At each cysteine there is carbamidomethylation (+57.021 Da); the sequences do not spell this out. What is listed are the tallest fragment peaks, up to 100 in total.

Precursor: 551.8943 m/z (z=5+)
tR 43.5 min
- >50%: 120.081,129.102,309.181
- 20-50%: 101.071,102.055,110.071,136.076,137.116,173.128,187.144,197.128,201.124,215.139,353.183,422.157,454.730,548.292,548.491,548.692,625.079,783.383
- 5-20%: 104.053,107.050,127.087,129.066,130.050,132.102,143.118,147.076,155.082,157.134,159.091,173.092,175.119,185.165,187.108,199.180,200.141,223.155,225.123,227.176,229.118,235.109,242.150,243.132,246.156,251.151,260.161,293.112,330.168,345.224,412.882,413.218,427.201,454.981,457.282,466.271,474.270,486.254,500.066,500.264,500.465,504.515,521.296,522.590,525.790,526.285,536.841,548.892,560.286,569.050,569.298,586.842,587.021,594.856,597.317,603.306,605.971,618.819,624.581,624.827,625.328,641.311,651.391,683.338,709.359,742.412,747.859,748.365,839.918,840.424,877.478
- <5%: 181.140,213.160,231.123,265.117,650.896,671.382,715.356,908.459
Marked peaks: y1 +R 175.119; y2 +A 246.156; y3 +V 345.224; y4 +E 474.270; y5 +E 603.306; y8++ +RKY 525.790; y10++ +AD 618.819; y10+++ 412.882; y11++ +E 683.338; y12++ +E 747.859; y13++ +A 783.383; y13+++ 522.590; y14++ +I 839.918; y14+++ 560.286; y15++ +H 908.459; y15+++ 605.971; y18+++ +EAK 715.356; b2 +EI 243.132; b15+++ 569.298; y6-H2O 748.365; b2-H2O 225.123; b3-H2O 353.183; b4-H2O 466.271; b10-H2O++ 586.842; a1 102.055; a2 215.139; parent-H2O^5 548.292; parent-NH3^5 548.491; YEE internal 422.157; immonium Q 101.071; immonium H 110.071; immonium Y 136.076; y10+++ iso1 413.218; parent-NH3^5 iso1 548.692; parent-NH3^5 iso2 548.892; y14++ iso1 840.424
Candidate: EIQLKEAKHIAEEADRKYEEVAR, confident
PTMs: none | Chemical formula: C119H195N35O40 | Error: +1.8 ppm | Cleavages seen: 14 of 22 | Species: Homo sapiens | Stretches of unproven order: E1-I2, Q3-K5, E6-K8, A14-D15, R16-Y18

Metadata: The origin of the sample is Homo sapiens. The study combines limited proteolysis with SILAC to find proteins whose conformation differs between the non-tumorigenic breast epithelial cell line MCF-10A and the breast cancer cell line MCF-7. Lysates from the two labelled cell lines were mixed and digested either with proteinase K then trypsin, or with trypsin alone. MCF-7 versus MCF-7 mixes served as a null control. Experimental condition: strain: MCF-7; material: cell lysate; method: SILAC, Q Exactive; silac pair: MCF-7 vs MCF-7 control. Peptides were fragmented with HCD.